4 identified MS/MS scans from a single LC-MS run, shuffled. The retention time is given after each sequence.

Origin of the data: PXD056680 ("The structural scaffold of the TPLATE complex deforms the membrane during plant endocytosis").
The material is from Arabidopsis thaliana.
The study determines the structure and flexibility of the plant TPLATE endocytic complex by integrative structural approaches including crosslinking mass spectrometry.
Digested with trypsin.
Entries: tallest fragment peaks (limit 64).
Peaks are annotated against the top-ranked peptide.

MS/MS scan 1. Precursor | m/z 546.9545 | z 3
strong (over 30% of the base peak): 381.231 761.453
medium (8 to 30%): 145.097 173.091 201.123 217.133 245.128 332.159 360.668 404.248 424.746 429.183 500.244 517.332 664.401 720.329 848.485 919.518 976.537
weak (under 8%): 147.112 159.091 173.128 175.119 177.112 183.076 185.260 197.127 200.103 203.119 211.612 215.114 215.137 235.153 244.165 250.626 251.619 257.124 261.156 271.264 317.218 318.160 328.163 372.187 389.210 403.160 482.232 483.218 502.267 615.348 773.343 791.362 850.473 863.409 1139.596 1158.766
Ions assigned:
a2: 145.097
y1: 147.112
b2: 173.091
int. LS-CO: 173.128
int. AQ: 200.103
int. LS: 201.123
int. PF-CO: 217.133
int. PF: 245.128
int. QQ: 257.124
y3: 317.218
int. AQQ: 328.163
int. SPF: 332.159
b4: 372.187
y7++: 381.231
y4: 404.248
y8++: 424.746
b5-H2O: 482.232
b5-NH3: 483.218
b5: 500.244
int. PFLSG: 502.267
y5: 517.332
int. PFLSGL: 615.348
y6: 664.401
b7: 720.329
y7: 761.453
b8: 791.362
y8: 848.485
y9: 919.518
y10: 976.537
y11: 1139.596
Best hit: TAAQQYGASPFLSGLK
Estimated confidence: secure
Elution time: 75.5 minutes

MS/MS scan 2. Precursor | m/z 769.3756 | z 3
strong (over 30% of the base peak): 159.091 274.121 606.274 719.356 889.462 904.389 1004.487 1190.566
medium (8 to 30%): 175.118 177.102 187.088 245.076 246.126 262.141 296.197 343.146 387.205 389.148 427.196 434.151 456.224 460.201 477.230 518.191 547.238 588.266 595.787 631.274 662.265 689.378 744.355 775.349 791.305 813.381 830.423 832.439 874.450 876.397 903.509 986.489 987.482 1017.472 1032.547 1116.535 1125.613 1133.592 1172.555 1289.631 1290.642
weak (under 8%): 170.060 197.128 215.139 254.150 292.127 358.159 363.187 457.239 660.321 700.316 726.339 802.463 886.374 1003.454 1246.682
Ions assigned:
imm W: 159.091
int. DE: 245.076
a2: 246.126
y2: 262.141
b2: 274.121
int. LDE: 358.159
y3: 363.187
b3: 387.205
int. C(cam)LD: 389.148
int. C(cam)LC(cam): 434.151
y4-NH3: 460.201
y4: 477.230
int. C(cam)LDE: 518.191
b4: 547.238
y5-H2O: 588.266
y10++: 595.787
y5: 606.274
b5: 660.321
y6: 719.356
b6: 775.349
y7: 832.439
a7: 876.397
b7-H2O: 886.374
y8: 889.462
b7: 904.389
y9: 1004.487
b8: 1017.472
b9: 1116.535
y10-H2O: 1172.555
y10: 1190.566
y11: 1289.631
y11 13C: 1290.642
Best hit: IC(cam)LC(cam)LDEIVWN(deam)GLLENTDK
Estimated confidence: secure
Elution time: 147.9 minutes

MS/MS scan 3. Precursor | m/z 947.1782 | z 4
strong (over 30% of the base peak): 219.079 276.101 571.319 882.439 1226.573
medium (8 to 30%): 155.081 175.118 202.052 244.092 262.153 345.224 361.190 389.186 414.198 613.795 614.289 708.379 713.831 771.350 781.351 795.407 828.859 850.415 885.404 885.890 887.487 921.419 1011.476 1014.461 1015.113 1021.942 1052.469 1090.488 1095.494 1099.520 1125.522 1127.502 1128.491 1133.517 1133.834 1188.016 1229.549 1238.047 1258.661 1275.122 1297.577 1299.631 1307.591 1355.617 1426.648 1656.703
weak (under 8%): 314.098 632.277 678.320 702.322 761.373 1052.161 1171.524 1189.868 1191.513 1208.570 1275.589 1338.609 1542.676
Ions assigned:
b2-CH4SO: 155.081
y1: 175.118
b2: 219.079
int. QD: 244.092
b3: 276.101
y3: 345.224
a4: 361.190
b4: 389.186
int. GLQD: 414.198
y5: 571.319
y11++: 613.795
y17+++: 614.289
b6: 632.277
y12++: 678.320
y6: 708.379
y13++: 713.831
y14++: 771.350
y7: 795.407
y15++: 828.859
y8: 882.439
y16++: 885.404
y9: 1011.476
y28+++: 1014.461
y19++: 1021.942
y29+++: 1052.161
y30+++: 1090.488
y20++: 1095.494
y10: 1125.522
b22-H2O++: 1171.524
y22++: 1188.016
y33+++: 1189.868
y11-H2O: 1208.570
y11: 1226.573
y24-NH3++: 1297.577
y12-NH3: 1338.609
y12: 1355.617
y13: 1426.648
y15: 1656.703
Best hit: AM(ox)GLQDIDESVHVNAFSDALDDAETNESSHPEGIR
Estimated confidence: secure
Elution time: 130.4 minutes

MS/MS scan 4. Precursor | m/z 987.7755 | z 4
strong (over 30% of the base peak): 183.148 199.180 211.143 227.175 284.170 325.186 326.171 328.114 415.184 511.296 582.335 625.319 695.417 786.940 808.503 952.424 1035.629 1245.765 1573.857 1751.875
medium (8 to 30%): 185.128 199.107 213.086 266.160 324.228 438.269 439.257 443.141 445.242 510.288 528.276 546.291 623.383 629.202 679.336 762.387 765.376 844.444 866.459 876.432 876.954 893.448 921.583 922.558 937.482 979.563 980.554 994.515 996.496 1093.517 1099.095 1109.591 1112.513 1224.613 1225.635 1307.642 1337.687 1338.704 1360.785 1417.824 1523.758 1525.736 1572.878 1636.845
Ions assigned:
int. PL-CO: 183.148
int. IA: 185.128
a2: 199.180
int. PL: 211.143
int. DP: 213.086
b2: 227.175
y2-H2O: 266.160
y2: 284.170
int. PLL: 324.228
int. PLN: 325.186
int. LDP: 326.171
int. DDP: 328.114
int. PLNI: 438.269
int. DDPD: 443.141
b3: 445.242
int. PLLAD: 510.288
y4: 511.296
b4-H2O: 528.276
b4: 546.291
y5: 582.335
y11++: 623.383
y17+++: 625.319
y6: 695.417
b13++: 762.387
y14++: 786.940
y7: 808.503
y15++: 844.444
b15++: 876.432
y16-NH3++: 893.448
y8: 921.583
y17++: 937.482
b8: 996.496
y9: 1035.629
y20++: 1099.095
b9: 1109.591
b10: 1224.613
y11: 1245.765
b11: 1337.687
y12: 1360.785
b13: 1523.758
y14: 1572.878
b14: 1636.845
b15: 1751.875
Best hit: LIW(diox)TIAEHIDLEGLDPLLADDPDDPLNIIIANIHK
Estimated confidence: probable
Elution time: 163.7 minutes